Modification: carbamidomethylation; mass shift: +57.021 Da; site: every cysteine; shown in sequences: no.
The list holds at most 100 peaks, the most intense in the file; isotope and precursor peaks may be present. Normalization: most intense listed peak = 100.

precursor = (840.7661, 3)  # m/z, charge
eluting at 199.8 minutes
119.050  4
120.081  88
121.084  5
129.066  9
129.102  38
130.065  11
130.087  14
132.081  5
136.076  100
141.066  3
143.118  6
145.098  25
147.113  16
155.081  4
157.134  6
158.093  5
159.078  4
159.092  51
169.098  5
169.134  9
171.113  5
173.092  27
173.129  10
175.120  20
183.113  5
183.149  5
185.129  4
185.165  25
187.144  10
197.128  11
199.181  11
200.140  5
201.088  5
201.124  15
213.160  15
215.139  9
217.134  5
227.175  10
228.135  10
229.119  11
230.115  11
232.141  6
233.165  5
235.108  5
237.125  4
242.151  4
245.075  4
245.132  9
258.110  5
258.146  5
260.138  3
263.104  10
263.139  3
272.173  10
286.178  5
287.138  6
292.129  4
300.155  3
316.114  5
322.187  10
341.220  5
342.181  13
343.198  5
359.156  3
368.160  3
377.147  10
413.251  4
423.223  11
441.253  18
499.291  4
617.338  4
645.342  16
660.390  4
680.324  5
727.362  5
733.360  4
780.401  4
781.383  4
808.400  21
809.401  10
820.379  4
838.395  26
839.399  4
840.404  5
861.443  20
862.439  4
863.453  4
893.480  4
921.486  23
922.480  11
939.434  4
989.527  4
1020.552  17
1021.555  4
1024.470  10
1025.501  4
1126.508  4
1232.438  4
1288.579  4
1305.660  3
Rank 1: VLPPFVGFYLVYTWGTQEFEK, 0.90
Calculated monoisotopic mass: 2519.2777 Da; Intensity explained: 48%; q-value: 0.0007; Source protein: Cytochrome b-c1 complex subunit 8 (UQCRQ, A0ABI7XWJ0); Residues: 58-78; Species: Felis catus; Residues whose order the peaks leave open: V1-L2, P3-Y9, L10-V11, Y12-T13, Q17-E18, F19-E20
Labelled peaks: 147.11: y1+, 423.22: y3+, 680.32: y5+, 781.38: y6+, 838.40: y7+, 1024.47: y8+, 1288.58: y10+, 213.16: b2+, 1020.55: b9+, 129.10: y1-H2O+, 130.09: y1-NH3+, 258.15: y2-H2O+, 820.38: y7-H2O+, 185.17: a2+, 342.18: int. PPF, 359.16: int. TQE, 368.16: int. GFY, 441.25: int. PPFV, 645.34: int. PPFVGF, 120.08: immonium F, 136.08: immonium Y, 159.09: immonium W, 121.08: immonium F M+1, 839.40: y7+ M+1, 840.40: y7+ M+2, 1021.56: b9+ M+1

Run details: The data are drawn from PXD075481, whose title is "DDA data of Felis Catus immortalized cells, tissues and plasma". Source species: Felis catus. Tissue homogenized in 8 M urea, reduced (TCEP), alkylated (iodoacetamide), trypsin digested, C18 cleaned; nanoLC DDA on Q Exactive HF, mostly 4 h gradients, three replicate runs per tissue. Conditions of this sample: material: brain tissue; health: healthy. The proteins had been digested by trypsin. For these measurements the instrument was Q Exactive HF and fragmentation was done by HCD.